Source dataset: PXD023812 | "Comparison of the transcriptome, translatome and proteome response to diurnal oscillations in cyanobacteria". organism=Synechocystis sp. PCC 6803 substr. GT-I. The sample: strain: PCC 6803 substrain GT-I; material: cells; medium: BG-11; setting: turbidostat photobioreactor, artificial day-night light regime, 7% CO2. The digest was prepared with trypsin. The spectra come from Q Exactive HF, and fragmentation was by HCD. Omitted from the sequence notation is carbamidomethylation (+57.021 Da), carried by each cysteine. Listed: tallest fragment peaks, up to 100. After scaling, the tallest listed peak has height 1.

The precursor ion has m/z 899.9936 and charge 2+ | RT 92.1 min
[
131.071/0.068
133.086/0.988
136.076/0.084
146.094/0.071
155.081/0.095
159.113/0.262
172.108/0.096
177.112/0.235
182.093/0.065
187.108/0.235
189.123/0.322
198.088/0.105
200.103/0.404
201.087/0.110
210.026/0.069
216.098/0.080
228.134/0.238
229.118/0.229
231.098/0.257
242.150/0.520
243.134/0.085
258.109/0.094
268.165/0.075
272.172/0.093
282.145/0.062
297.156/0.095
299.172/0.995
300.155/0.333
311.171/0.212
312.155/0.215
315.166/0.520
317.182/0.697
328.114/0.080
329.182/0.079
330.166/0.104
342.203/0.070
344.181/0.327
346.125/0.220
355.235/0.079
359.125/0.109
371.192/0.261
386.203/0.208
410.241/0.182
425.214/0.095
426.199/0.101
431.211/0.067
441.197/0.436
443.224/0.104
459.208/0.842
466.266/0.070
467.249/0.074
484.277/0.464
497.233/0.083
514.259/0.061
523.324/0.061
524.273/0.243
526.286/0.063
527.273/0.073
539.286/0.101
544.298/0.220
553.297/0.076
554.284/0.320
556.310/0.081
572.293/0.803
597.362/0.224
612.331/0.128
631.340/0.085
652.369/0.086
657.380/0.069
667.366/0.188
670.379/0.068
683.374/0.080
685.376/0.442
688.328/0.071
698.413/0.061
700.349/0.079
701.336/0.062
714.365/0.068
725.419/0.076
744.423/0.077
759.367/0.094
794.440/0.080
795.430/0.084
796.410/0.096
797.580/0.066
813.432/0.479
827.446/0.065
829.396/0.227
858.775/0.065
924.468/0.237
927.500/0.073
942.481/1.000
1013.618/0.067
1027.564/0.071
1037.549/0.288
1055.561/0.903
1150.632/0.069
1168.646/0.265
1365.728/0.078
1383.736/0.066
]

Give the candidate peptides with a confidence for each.
LDTEILQEILQSVQAV
Confidence: 0.99

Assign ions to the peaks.
b8: 942.481
y3-H2O: 299.172
b9: 1055.561
b4: 459.208
b5: 572.293
y3: 317.182
int QSV: 315.166
int LQ: 242.150
b7: 813.432
int EILQ: 484.277
b6: 685.376
b4-H2O: 441.197
int QA: 200.103
y3-NH3: 300.155
int TEI: 344.181
y2: 189.123
b5-H2O: 554.284
b9-H2O: 1037.549
b10: 1168.646
int SV-CO: 159.113
int LQE: 371.192
int TE: 231.098
int VQ: 228.134
b8-H2O: 924.468
int SV: 187.108
b2: 229.118
int DTE: 346.125
a5: 544.298
b3-H2O: 312.155
int LQS-H2O: 311.171
int SVQA: 386.203
b6-H2O: 667.366
int QS-H2O: 198.088
int QSVQ: 443.224
b3: 330.166
int QA-CO: 172.108
b7-NH3: 796.410
int QSV-H2O: 297.156
int QE: 258.109
y6: 631.340
int EI: 243.134
b7-H2O: 795.430
int DTE-H2O: 328.114
int QS: 216.098
int ILQ: 355.235
int LQS: 329.182
b12-H2O: 1365.728
y7: 744.423
a9: 1027.564
b10-H2O: 1150.632
a6: 657.380
a4: 431.211
b12: 1383.736